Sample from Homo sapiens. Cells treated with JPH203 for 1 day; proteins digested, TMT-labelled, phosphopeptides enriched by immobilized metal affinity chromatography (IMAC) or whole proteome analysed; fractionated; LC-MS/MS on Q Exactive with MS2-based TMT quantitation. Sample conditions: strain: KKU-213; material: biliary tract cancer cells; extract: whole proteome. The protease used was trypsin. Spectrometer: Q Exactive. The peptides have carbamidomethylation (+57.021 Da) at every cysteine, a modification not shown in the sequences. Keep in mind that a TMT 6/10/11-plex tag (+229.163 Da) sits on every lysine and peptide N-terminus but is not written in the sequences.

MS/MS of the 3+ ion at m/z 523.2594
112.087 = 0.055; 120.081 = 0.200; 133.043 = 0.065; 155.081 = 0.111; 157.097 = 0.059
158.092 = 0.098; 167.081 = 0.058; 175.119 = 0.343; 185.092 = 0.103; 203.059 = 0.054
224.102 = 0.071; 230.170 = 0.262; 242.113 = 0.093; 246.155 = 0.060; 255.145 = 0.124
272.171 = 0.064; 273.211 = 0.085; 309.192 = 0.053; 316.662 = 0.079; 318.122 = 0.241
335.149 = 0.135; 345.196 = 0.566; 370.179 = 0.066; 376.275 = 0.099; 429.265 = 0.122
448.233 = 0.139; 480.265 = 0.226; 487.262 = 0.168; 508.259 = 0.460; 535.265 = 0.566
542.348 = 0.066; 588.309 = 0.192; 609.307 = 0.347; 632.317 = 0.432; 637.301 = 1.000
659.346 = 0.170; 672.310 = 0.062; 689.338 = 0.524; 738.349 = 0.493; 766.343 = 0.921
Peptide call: DYEEIGPSICR
Estimated probability: 99%
Other contenders: nothing close
Modifications: only the fixed ones
Elemental formula: C64[13C]4H107N16[15N]O23S
Monoisotopic mass: 1566.7551 Da
Explained intensity: 83%
Backbone bonds with an ion: 10 of 10
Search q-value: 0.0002
Measured neutral mass: 1566.756 Da
Residues whose order the peaks leave open: none
Peak identities: 175.119 -> y1 | 335.149 -> y2 | 448.233 -> y3 | 535.265 -> y4 | 632.317 -> y5 | 316.662 -> y5^2+ | 689.338 -> y6 | 345.196 -> b1 | 508.259 -> b2 | 637.301 -> b3 | 766.343 -> b4 | 158.092 -> y1-NH3 | 318.122 -> y2-NH3 | 672.310 -> y6-NH3 | 480.265 -> a2 | 609.307 -> a3 | 738.349 -> a4 | 155.081 -> int GP | 157.097 -> int PS-CO | 167.081 -> int PS-H2O | 185.092 -> int PS | 224.102 -> int GPS-H2O | 242.113 -> int GPS | 112.087 -> immonium R-NH3 | 133.043 -> immonium C(cam) | 230.170 -> tag ion